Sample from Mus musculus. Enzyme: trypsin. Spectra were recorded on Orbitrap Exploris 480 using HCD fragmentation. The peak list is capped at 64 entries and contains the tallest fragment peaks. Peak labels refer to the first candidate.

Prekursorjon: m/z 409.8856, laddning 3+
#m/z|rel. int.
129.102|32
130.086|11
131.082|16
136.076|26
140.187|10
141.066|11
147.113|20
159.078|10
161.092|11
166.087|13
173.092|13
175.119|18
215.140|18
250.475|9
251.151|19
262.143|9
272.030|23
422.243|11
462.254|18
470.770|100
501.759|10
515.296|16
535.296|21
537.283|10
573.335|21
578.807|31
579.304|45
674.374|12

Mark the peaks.
| m/z | ion |
|---|---|
| 175.12 | y1 +R |
| 573.34 | y5 |
| 422.24 | y7++ +NR |
| 470.77 | y8++ +P |
| 535.30 | y9++ +E |
| 578.81 | y10++ +S |
| 159.08 | b2 +AS |
| 462.25 | y8-NH3++ |
| 141.07 | b2-H2O |
| 131.08 | a2 |
| 579.30 | y10++ M+1 |

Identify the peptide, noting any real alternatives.
ASEPNRVELGR
Estimated confidence: confident, 99%

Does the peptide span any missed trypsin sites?
1 skipped, after R6.

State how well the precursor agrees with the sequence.
Since the calculated m/z is 409.8862, the error works out to -1.4 ppm.

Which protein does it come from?
Vacuolar protein sorting-associated protein 18 homolog (Vps18, Q8R307), residues 84 to 94.